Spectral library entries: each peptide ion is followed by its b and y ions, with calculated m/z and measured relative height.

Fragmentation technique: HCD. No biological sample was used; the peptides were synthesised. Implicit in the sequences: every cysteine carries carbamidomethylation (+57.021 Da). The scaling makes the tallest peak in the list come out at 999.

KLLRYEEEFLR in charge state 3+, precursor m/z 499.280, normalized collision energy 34
175.119(159) = y1
218.139(3) = y3^2
242.186(18) = b2
288.203(34) = y2
355.270(5) = b3
402.242(7) = b6^2
435.271(70) = y3
466.764(8) = b7^2
531.285(10) = b8^2
564.314(52) = y4
571.285(43) = y8^2
604.819(7) = b9^2
627.828(595) = y9^2
684.370(999) = y10^2
693.357(47) = y5
822.399(19) = y6
985.463(34) = y7
1061.563(4) = b8

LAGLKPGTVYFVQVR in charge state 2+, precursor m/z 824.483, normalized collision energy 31
175.119(28) = y1
185.128(49) = b2
242.150(289) = b3
274.187(5) = y2
355.234(61) = b4
402.246(7) = y3
483.329(11) = b5
501.314(6) = y4
580.382(9) = b6
583.322(18) = y10^2
647.369(106) = y11^2
648.383(14) = y5
732.422(18) = y13^2
767.941(10) = y14^2
811.446(39) = y6
910.515(21) = y7
1000.583(6) = b10
1011.562(15) = y8
1068.584(51) = y9
1147.651(21) = b11
1165.636(999) = y10
1293.731(67) = y11
1463.837(9) = y13

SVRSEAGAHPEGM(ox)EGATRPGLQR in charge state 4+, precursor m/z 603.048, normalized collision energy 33
175.119(67) = y1
187.108(18) = b2
285.672(18) = y5^2
303.178(7) = y2
343.209(20) = b3
448.223(362) = b9^2
478.275(139) = y9^2
505.584(547) = y14^3
542.797(28) = y10^2
551.271(70) = y15^3
559.283(46) = b5
561.270(66) = b11^2
570.336(105) = y5
589.781(30) = b12^2
613.952(40) = b18^3
616.314(16) = y11^2
617.636(59) = y18^3
630.321(15) = b6
644.825(140) = y12^2
663.299(27) = b13^2
687.342(45) = b7
689.661(22) = y20^3
703.004(15) = b21^3
709.346(86) = y13^2
727.820(53) = b14^2
745.691(34) = b22^3
757.873(665) = y14^2
758.379(999) = b8
895.438(273) = b9

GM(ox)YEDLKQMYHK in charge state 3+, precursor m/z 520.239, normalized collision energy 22
147.113(19) = y1
205.064(153) = b2
284.172(9) = y2
289.641(3) = y4^2
353.671(7) = y5^2
368.127(21) = b3
417.718(15) = y6^2
427.192(5) = b7^2
447.235(14) = y3
474.260(180) = y7^2
491.221(7) = b8^2
497.170(8) = b4
531.774(44) = y8^2
578.276(16) = y4
596.295(121) = y9^2
612.197(32) = b5
677.827(999) = y10^2
706.334(24) = y5
706.802(19) = b11^2
725.281(8) = b6
751.344(5) = y11^2
834.429(5) = y6